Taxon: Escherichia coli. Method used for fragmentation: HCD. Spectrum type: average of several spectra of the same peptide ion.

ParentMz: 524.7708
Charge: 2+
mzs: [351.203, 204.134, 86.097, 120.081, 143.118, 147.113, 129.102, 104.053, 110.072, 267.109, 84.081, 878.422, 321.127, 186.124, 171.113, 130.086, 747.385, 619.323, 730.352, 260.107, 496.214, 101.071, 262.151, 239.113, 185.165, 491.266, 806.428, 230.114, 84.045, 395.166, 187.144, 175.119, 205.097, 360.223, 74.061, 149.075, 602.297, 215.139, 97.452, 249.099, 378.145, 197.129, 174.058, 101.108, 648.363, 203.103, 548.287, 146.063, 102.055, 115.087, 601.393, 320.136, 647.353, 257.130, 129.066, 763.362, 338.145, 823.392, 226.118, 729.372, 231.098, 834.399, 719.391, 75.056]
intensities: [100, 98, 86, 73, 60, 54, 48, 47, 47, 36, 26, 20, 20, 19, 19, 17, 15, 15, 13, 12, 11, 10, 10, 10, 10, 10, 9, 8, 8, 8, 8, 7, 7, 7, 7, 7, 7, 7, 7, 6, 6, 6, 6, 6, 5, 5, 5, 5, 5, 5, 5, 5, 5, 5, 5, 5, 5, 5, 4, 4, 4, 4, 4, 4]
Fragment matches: 84.045 (Imm-Q-NH3), 84.081 (Imm-K-NH3), 86.097 (Imm-L/I), 101.071 (Imm-Q), 101.108 (Imm-K), 104.053 (Imm-M), 129.102 (y1-H2O), 130.086 (y1-NH3), 143.118 (a2), 147.113 (y1), 171.113 (b2), 360.223 (y3), 491.266 (y4), 602.297 (y5-NH3), 619.323 (y5), 730.352 (y6-NH3), 747.385 (y6), 878.422 (y7)
Hits:
#1 GIMQQMNVK (strong, 90%)
Mods: none
Theoretical neutral mass: 1047.5205 Da
Backbone bonds with an ion: 6 of 8
Order not fixed by the main ion series: G1-I2, N7-V8